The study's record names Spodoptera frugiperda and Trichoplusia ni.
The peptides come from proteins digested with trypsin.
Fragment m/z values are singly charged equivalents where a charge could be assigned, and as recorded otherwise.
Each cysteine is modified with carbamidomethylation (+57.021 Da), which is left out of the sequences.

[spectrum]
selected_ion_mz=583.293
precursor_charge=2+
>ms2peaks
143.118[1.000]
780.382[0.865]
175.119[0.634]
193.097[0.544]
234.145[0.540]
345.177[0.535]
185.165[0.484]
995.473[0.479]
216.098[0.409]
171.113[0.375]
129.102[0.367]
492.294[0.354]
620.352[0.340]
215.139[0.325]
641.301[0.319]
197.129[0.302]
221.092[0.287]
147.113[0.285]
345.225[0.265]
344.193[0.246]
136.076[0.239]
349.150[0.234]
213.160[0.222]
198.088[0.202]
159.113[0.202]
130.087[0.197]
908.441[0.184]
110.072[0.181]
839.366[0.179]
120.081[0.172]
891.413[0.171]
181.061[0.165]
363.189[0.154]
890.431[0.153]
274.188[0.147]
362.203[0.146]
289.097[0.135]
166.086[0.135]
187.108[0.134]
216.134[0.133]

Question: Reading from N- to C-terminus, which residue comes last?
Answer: Arginine, written R.

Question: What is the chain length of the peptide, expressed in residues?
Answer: Residues: 10.

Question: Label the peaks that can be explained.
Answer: y1+ +R (175.119) | y2+ +V (274.188) | y3+ +A (345.225) | y4+ +F (492.294) | y5+ +Q (620.352) | y6+ +C (780.382) | y7+ +Q (908.441) | y8+ +S (995.473) | b2+ +GL (171.113) | y7-NH3+ (891.413) | a2+ (143.118) | int. SQ-H2O (198.088) | int. SQ (216.098) | int. QC (289.097) | immonium F (120.081)

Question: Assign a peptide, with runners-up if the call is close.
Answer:
- GLSQCQFAVR - very high

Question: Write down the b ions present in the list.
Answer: b2.

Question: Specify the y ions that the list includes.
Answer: y1, y2, y3, y4, y5, y6, y7 and y8.

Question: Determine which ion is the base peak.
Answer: m/z 143.118 is labelled a2+, which refers to the first 2 residues (GL), charge 1+, minus CO.

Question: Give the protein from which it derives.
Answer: Myotubularin-related protein 5 isoform X1 (LOC118271233, A0A9R0DR61, Spodoptera frugiperda), residues 402 to 411 (shared; other genes: 1).